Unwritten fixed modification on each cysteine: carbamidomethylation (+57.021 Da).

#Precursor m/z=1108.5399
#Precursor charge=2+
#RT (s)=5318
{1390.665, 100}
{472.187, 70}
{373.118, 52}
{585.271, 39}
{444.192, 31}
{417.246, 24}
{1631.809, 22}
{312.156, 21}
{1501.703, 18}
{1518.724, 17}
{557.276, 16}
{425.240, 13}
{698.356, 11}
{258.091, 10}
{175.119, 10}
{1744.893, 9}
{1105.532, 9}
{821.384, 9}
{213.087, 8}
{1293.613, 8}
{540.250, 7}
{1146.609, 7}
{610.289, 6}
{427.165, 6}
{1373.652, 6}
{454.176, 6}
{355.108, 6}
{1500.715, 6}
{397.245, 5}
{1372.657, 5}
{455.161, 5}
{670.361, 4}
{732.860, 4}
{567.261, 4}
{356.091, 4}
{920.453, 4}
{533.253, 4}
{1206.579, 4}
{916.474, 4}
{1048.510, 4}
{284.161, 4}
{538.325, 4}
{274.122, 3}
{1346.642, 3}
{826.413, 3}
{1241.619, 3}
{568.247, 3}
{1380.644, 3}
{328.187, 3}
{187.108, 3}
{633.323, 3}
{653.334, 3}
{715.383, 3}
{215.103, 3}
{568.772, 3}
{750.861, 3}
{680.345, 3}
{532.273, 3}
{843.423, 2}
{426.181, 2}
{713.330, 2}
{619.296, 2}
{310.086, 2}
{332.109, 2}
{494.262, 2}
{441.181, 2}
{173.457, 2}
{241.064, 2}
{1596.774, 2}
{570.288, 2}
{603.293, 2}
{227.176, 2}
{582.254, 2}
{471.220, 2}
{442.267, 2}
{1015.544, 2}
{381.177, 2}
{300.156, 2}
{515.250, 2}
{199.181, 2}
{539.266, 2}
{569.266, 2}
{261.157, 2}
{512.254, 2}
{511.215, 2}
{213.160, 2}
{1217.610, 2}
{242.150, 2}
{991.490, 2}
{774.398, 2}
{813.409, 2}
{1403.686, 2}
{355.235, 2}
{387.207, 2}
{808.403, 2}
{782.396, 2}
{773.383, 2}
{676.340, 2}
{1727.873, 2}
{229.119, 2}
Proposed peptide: CPDVIIQPSTGGAVGMTDLER 0.99
Modifications: only the fixed ones | Mass error: +1.8 ppm | Source protein: 3-keto-5-aminohexanoate cleavage enzyme (kce, Q8RHX2) | Position in protein: 75-95 | Precursor neutral mass: 2215.065 Da | Order not shown by the fragments: C1-P2, G15-M16, L19-E20
Explained peaks: 175.119 y1; 187.108 int DV-CO; 199.181 int II-CO; 213.087 int PD; 213.160 int VI; 215.103 int DV; 227.176 int II; 229.119 int DL; 242.150 int IQ; 258.091 b2; 312.156 int PDV; 328.187 int DVI; 355.108 b3-H2O; 355.235 int IIQ; 373.118 b3; 417.246 y3; 425.240 int PDVI; 444.192 a4; 454.176 b4-H2O; 471.220 int PSTGGA; 472.187 b4; 515.250 y4-NH3; 532.273 y4; 538.325 int PDVII; 557.276 a5; 567.261 b5-H2O; 585.271 b5; 633.323 y5; 670.361 a6; 680.345 b6-H2O; 698.356 b6; 750.861 y15-H2O++; 808.403 b7-H2O; 821.384 y7; 826.413 b7; 920.453 y8; 991.490 y9; 1048.510 y10; 1105.532 y11; 1206.579 y12; 1293.613 y13; 1372.657 y14-H2O; 1373.652 y14-H2O 13C; 1390.665 y14; 1500.715 y15-H2O; 1501.703 y15-NH3; 1518.724 y15; 1631.809 y16; 1727.873 y17-NH3; 1744.893 y17

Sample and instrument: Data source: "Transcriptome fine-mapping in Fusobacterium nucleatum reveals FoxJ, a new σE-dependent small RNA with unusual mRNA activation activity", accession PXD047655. Sample organism: Fusobacterium nucleatum subsp. nucleatum ATCC 23726. For digestion, trypsin was used. Run on Orbitrap Fusion, fragmented with HCD.